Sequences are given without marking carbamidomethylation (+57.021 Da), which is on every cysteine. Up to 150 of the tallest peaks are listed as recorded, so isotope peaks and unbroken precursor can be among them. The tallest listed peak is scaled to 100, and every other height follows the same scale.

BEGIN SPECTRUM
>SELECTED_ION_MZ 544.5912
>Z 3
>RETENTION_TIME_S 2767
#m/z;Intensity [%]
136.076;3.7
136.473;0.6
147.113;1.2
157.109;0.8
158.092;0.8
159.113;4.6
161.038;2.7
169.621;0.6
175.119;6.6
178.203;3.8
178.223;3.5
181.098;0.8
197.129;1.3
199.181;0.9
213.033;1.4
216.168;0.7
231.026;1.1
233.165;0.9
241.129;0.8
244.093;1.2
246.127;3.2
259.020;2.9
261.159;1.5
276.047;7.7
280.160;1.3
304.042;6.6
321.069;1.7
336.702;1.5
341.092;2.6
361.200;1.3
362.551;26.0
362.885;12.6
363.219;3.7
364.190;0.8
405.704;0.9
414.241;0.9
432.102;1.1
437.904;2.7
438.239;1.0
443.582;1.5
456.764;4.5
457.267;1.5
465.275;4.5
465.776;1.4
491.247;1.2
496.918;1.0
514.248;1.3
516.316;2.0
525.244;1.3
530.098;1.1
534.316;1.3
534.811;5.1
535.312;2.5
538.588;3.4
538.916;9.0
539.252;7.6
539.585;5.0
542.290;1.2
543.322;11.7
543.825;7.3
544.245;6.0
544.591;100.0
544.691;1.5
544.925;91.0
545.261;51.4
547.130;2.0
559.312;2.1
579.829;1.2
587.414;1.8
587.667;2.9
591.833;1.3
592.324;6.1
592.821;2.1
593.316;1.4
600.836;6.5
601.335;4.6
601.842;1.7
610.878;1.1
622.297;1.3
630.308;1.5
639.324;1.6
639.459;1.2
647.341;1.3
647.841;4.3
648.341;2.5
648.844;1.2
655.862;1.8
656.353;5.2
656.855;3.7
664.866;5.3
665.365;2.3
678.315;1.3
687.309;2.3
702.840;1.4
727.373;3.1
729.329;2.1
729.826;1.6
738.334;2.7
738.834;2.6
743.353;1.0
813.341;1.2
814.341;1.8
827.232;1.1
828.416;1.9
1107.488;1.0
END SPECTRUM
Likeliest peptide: CCQ(-17.03)DGVTRLPMRR
Match confidence: 80%
Not ruled out: none found
Fragment ions: y(1)-H2O at 157.11 | y(1)-NH3 at 158.09 | y(1) at 175.12 | y(4)++ at 280.16 | b(2) at 321.07 | y(5)++ at 336.70 | b(3) at 432.10 | y(11)+++ at 437.90 | y(11)+++ iso1 at 438.24 | y(7)-NH3++ at 456.76 | y(7)-NH3++ iso1 at 457.27 | y(7)++ at 465.28 | y(7)++ iso1 at 465.78 | y(12)+++ at 491.25 | b(4)-NH3 at 530.10 | y(9)-H2O++ at 534.32 | y(9)-NH3++ at 534.81 | y(9)-NH3++ iso1 at 535.31 | parent-H2O+++ at 538.59 | parent-NH3+++ at 538.92 | parent-NH3+++ iso1 at 539.25 | parent-NH3+++ iso2 at 539.59 | y(4)-NH3 at 542.29 | parent+++ at 544.59 | parent+++ iso1 at 544.93 | parent+++ iso2 at 545.26 | b(4) at 547.13 | y(4) at 559.31 | y(10)-H2O++ at 591.83 | y(10)-NH3++ at 592.32 | y(10)-NH3++ iso1 at 592.82 | y(10)++ at 600.84 | y(10)++ iso1 at 601.34 | y(10)++ iso2 at 601.84 | y(11)-H2O++ at 647.34 | y(11)-NH3++ at 647.84 | y(11)-NH3++ iso1 at 648.34 | y(11)-NH3++ iso2 at 648.84 | y(11)++ at 656.35 | y(11)++ iso1 at 656.86 | y(12)-H2O++ at 727.37 | b(12)++ at 729.33 | b(12)++ iso1 at 729.83

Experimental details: Species sampled: Macaca mulatta. Sample conditions: material: depleted plasma; health: cortical injury of primary motor cortex; time: 14 days after injury (before second infusion). Protease used: trypsin. Mass spectrometer Orbitrap Fusion Lumos, fragmentation HCD.